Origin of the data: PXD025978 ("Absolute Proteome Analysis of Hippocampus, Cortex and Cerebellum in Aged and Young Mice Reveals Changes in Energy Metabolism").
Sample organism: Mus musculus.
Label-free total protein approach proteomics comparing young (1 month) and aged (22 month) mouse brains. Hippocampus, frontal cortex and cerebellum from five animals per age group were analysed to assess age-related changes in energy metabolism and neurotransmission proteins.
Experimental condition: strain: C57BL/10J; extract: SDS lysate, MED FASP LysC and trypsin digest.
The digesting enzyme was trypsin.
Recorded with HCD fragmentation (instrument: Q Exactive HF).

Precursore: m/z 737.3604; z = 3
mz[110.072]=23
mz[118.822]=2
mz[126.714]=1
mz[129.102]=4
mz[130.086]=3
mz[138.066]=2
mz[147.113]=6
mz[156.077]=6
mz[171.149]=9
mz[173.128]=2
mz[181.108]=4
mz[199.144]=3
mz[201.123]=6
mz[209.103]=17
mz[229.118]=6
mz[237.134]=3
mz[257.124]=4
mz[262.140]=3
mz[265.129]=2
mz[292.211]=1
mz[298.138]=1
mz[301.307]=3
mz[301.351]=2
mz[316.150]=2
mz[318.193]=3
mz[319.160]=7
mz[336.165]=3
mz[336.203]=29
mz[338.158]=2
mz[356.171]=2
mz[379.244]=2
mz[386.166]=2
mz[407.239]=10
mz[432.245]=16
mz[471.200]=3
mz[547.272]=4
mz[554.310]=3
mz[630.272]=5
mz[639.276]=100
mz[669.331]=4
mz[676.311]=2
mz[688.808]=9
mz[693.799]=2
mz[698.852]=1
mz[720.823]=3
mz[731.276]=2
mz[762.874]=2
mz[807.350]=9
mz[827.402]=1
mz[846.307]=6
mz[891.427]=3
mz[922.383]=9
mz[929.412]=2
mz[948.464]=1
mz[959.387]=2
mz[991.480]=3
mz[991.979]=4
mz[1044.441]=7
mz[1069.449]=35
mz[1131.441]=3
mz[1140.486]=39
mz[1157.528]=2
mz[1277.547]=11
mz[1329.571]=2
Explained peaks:
y1	156.077
y2	257.124
y3	386.166
y13++	762.874
y15++	891.427
y17++	991.480
b2	229.118
b3	316.150
y1-H2O	138.066
b3-H2O	298.138
a2	201.123
imm. H	110.072
y17++ 13C	991.979
Matches:
1. VESLEQEAANERQQLVETH (0.90)
Calculated monoisotopic mass: 2209.0611 Da
Precursor error: -0.8 ppm
Intensity explained: 14%
Protein match: Amyloid-beta precursor protein (App, P12023)
Residues: 439-457
Protein's organism: Mus musculus
Precursor neutral mass: 2209.059 Da
Peptide ends: one end was not made by the enzyme
Residues the ladder does not order: V1-E2, E5-Q6, E7-V16